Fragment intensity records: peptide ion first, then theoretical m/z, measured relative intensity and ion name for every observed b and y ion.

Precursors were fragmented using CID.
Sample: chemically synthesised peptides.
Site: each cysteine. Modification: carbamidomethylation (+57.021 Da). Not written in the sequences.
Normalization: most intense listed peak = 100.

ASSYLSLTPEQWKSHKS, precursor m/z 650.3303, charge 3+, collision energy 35
186.106 [1] <y3++>
234.145 [1] <y2>
246.108 [1] <b3>
293.669 [1] <y5++>
371.204 [1] <y3>
409.172 [2] <b4>
450.738 [1] <y7++>
458.236 [2] <y4>
515.259 [1] <y8++>
522.256 [12] <b5>
563.786 [20] <y9++>
609.288 [13] <b6>
614.309 [35] <y10++>
670.852 [24] <y11++>
714.367 [99] <y12++>
722.372 [4] <b7>
746.378 [1] <b13++>
770.910 [100] <y13++>
772.410 [14] <y6>
823.420 [3] <b8>
852.441 [41] <y14++>
858.423 [2] <b15++>
895.957 [87] <y15++>
900.469 [1] <y7>
922.471 [2] <b16++>
939.473 [7] <y16++>
1029.511 [1] <y8>
1049.515 [1] <b10>
1126.564 [1] <y9>
1177.573 [1] <b11>
1227.612 [1] <y10>

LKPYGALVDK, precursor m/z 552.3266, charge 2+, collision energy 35
242.186 [17] <b2>
262.140 [1] <y2>
273.168 [1] <y5++>
280.166 [1] <b5++>
339.239 [1] <b3>
361.208 [1] <y3>
372.226 [1] <b7++>
383.211 [1] <y7++>
421.760 [1] <b8++>
431.737 [10] <y8++>
474.292 [1] <y4>
479.274 [1] <b9++>
495.785 [3] <y9++>
502.302 [1] <b4>
545.329 [1] <y5>
559.324 [1] <b5>
602.351 [2] <y6>
630.361 [1] <b6>
743.445 [1] <b7>
765.414 [1] <y7>
842.513 [2] <b8>
862.467 [100] <y8>
957.540 [3] <b9>
990.562 [1] <y9>

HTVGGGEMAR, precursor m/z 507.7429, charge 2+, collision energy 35
175.119 [1] <y1>
239.114 [40] <b2>
246.156 [1] <y2>
310.645 [1] <y6++>
338.182 [5] <b3>
339.155 [1] <y7++>
377.197 [8] <y3>
388.690 [1] <y8++>
395.204 [2] <b4>
439.213 [1] <y9++>
452.225 [1] <b5>
563.261 [2] <y5>
620.282 [9] <y6>
638.289 [5] <b7>
677.304 [42] <y7>
769.330 [1] <b8>
776.372 [100] <y8>
840.367 [2] <b9>
877.420 [37] <y9>

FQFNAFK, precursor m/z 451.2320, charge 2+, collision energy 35
147.113 [1] <y1>
276.134 [40] <b2>
294.181 [3] <y2>
365.218 [2] <y3>
377.698 [1] <y6++>
423.203 [3] <b3>
479.261 [6] <y4>
537.246 [1] <b4>
608.283 [2] <b5>
626.330 [100] <y5>
754.388 [6] <y6>
755.351 [5] <b6>

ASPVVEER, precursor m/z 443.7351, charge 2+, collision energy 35
159.076 [2] <b2>
175.119 [1] <y1>
256.129 [1] <b3>
304.162 [1] <y2>
355.198 [3] <b4>
364.701 [100] <y6++>
408.217 [2] <y7++>
433.204 [4] <y3>
454.266 [2] <b5>
532.273 [4] <y4>
583.309 [1] <b6>
631.341 [1] <y5>
712.351 [1] <b7>
728.394 [9] <y6>
815.426 [1] <y7>

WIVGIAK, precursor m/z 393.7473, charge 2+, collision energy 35
147.113 [1] <y1>
218.150 [2] <y2>
300.171 [39] <b2>
331.234 [1] <y3>
388.255 [9] <y4>
399.239 [1] <b3>
456.261 [1] <b4>
487.324 [100] <y5>
569.345 [2] <b5>
600.408 [14] <y6>
640.382 [2] <b6>

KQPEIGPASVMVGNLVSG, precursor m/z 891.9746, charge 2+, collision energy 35
257.161 [1] <b2>
262.140 [1] <y3>
354.214 [1] <b3>
375.224 [1] <y4>
483.256 [10] <b4>
489.267 [1] <y5>
504.280 [1] <b10++>
546.288 [8] <y6>
596.340 [24] <b5>
619.334 [2] <b12++>
645.357 [11] <y7>
653.362 [10] <b6>
704.866 [10] <b14++>
750.414 [4] <b7>
761.408 [67] <b15++>
776.397 [22] <y8>
810.943 [100] <b16++>
821.452 [11] <b8>
854.459 [50] <b17++>
875.466 [7] <y9>
908.484 [8] <b9>
962.498 [4] <y10>
1007.552 [32] <b10>
1033.535 [2] <y11>
1130.587 [11] <y12>
1138.593 [37] <b11>
1187.609 [30] <y13>
1237.661 [59] <b12>
1294.682 [6] <b13>
1300.693 [7] <y14>
1408.725 [8] <b14>
1429.736 [1] <y15>
1521.809 [5] <b15>
1526.788 [27] <y16>
1620.878 [1] <b16>
1654.847 [1] <y17>

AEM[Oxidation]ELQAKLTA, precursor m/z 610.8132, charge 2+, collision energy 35
191.103 [7] <y2>
201.087 [1] <b2>
304.187 [5] <y3>
316.192 [1] <y6++>
348.122 [2] <b3>
372.734 [1] <y7++>
432.282 [11] <y4>
437.256 [1] <y8++>
459.223 [3] <b8++>
477.165 [3] <b4>
503.319 [11] <y5>
510.773 [10] <y9++>
515.766 [15] <b9++>
566.289 [100] <b10++>
575.295 [2] <y10++>
590.249 [11] <b5>
631.377 [7] <y6>
718.308 [9] <b6>
744.461 [2] <y7>
789.345 [14] <b7>
873.504 [3] <y8>
917.440 [13] <b8>
1020.539 [2] <y9>
1030.524 [39] <b9>
1131.571 [1] <b10>
1149.582 [1] <y10>

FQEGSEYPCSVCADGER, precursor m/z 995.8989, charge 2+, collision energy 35
276.134 [1] <b2>
304.162 [1] <y2>
361.183 [5] <y3>
405.177 [2] <b3>
447.193 [1] <y8++>
462.198 [1] <b4>
476.210 [2] <y4>
527.208 [1] <y9++>
547.247 [3] <y5>
549.230 [1] <b5>
575.734 [1] <y10++>
657.266 [1] <y11++>
678.273 [4] <b6>
707.278 [21] <y6>
765.303 [1] <y13++>
793.814 [1] <y14++>
806.346 [8] <y7>
841.336 [16] <b7>
858.335 [6] <y15++>
893.378 [7] <y8>
922.365 [1] <y16++>
938.389 [1] <b8>
1053.409 [3] <y9>
1098.420 [2] <b9>
1150.462 [100] <y10>
1185.452 [2] <b10>
1284.520 [8] <b11>
1313.525 [26] <y11>
1442.568 [5] <y12>
1444.551 [2] <b12>
1515.588 [1] <b13>
1529.599 [2] <y13>
1586.621 [5] <y14>
1630.615 [3] <b14>
1687.636 [1] <b15>
1715.664 [4] <y15>
1816.679 [1] <b16>
1843.722 [1] <y16>

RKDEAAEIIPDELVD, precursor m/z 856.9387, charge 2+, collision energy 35
285.203 [1] <b2>
346.197 [1] <y3>
400.230 [2] <b3>
457.241 [4] <b8++>
475.240 [4] <y4>
513.783 [3] <b9++>
529.273 [6] <b4>
562.309 [1] <b10++>
590.267 [1] <y5>
600.310 [1] <b5>
671.347 [4] <b6>
684.344 [14] <b12++>
687.320 [37] <y6>
740.886 [24] <b13++>
778.888 [2] <y14++>
790.420 [100] <b14++>
800.390 [25] <b7>
800.404 [25] <y7>
913.474 [17] <b8>
913.488 [17] <y8>
1026.558 [76] <b9>
1042.530 [1] <y9>
1113.567 [1] <y10>
1123.611 [1] <b10>
1184.604 [1] <y11>
1238.638 [8] <b11>
1313.647 [1] <y12>
1367.680 [2] <b12>
1428.674 [1] <y13>
1480.764 [1] <b13>
1556.769 [1] <y14>
1579.833 [1] <b14>

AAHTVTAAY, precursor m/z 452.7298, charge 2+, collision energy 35
143.081 [1] <b2>
182.081 [51] <y1>
191.098 [1] <b4++>
253.118 [21] <y2>
280.140 [1] <b3>
291.156 [1] <b6++>
324.155 [3] <y3>
326.674 [2] <b7++>
362.193 [22] <b8++>
381.188 [1] <b4>
417.211 [1] <y8++>
425.203 [5] <y4>
480.257 [5] <b5>
524.271 [1] <y5>
581.304 [6] <b6>
625.319 [1] <y6>
652.341 [23] <b7>
723.378 [100] <b8>
762.378 [1] <y7>

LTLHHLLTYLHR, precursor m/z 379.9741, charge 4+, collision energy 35
156.593 [1] <y2++>
175.119 [1] <y1>
196.780 [1] <y4+++>
201.452 [1] <b5+++>
213.135 [1] <y3++>
215.139 [10] <b2>
233.145 [1] <b4++>
276.841 [1] <b7+++>
294.666 [3] <y4++>
301.674 [3] <b5++>
305.852 [2] <y7+++>
310.524 [1] <b8+++>
312.178 [8] <y2>
328.223 [1] <b3>
345.190 [5] <y5++>
351.538 [12] <y8+++>
358.216 [7] <b6++>
397.224 [15] <y9+++>
401.732 [5] <y6++>
402.573 [1] <b10+++>
414.758 [1] <b7++>
425.262 [5] <y3>
434.919 [100] <y10+++>
448.259 [2] <b11+++>
458.274 [4] <y7++>
468.602 [84] <y11+++>
526.804 [8] <y8++>
546.814 [6] <b9++>
588.325 [3] <y4>
595.333 [6] <y9++>
602.341 [2] <b5>
603.356 [1] <b10++>
651.875 [1] <y10++>
689.373 [4] <y5>
702.399 [1] <y11++>
715.425 [1] <b6>
802.457 [1] <y6>
828.509 [1] <b7>
929.557 [1] <b8>
1092.620 [1] <b9>